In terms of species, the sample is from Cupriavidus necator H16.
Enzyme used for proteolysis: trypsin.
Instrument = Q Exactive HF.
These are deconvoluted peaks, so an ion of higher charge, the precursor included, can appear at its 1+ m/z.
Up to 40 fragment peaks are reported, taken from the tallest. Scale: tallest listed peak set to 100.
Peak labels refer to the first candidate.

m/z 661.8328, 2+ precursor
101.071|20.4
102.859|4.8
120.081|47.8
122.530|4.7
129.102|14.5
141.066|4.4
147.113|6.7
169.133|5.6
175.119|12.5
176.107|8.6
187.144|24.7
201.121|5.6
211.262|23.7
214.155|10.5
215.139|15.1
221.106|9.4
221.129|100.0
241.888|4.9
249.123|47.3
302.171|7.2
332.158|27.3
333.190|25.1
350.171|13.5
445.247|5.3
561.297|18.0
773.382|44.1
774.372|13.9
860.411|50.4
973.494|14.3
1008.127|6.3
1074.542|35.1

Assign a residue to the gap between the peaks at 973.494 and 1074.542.
Observed 101.048, residue mass 101.048, matched to threonine (T).

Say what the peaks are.
120.08 -> imm F | 175.12 -> y1 | 187.14 -> internal TL-CO | 201.12 -> internal LS | 215.14 -> internal TL | 221.13 -> a2 | 249.12 -> b2 | 302.17 -> internal TLS | 332.16 -> b3-H2O | 333.19 -> y3 | 350.17 -> b3 | 445.25 -> b4-H2O | 561.30 -> y5 | 773.38 -> y7 | 860.41 -> y8 | 973.49 -> y9 | 1074.54 -> y10

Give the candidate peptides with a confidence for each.
TFTLSPDLDASR
Confidence: 99%

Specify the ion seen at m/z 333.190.
The annotation at m/z 333.190 is y3, which stands for the last 3 residues (ASR), charge 1+.